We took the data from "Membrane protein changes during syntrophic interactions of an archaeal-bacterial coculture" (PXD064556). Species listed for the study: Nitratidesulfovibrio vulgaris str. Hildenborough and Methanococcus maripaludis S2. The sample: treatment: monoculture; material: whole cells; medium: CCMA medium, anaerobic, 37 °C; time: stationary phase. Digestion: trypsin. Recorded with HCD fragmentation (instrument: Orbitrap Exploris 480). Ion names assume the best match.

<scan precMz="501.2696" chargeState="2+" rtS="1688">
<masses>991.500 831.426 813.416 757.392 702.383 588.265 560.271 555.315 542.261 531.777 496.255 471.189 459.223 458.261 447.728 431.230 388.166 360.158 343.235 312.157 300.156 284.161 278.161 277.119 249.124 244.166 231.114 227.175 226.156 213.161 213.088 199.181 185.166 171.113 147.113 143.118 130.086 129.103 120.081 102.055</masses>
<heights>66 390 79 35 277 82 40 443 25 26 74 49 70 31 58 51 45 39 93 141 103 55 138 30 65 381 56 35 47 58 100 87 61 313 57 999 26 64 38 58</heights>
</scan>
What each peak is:
y1: 147.11
y2: 244.17
y3: 343.24
y4: 458.26
y5: 555.32
y5^2+: 278.16
y6: 702.38
y7: 831.43
b2: 171.11
b3: 300.16
y1-18: 129.10
y1-17: 130.09
y2-18: 226.16
y7-18: 813.42
a2: 143.12
int. PD: 213.09
int. EF-28: 249.12
int. EF: 277.12
int. PDV: 312.16
int. FPD: 360.16
int. FPDV: 459.22
imm. E: 102.06
imm. F: 120.08
Peptide candidates: {"GIEFPDVPK": "99%"}
Mods: none
Molecular formula: C47H72N10O14
Share of listed intensity explained: 81%
Cleavages seen: 7 of 8
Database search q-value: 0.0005
Protein match: Type-2 serine--tRNA ligase (serS, O30520)
Stretches of unproven order: G1-I2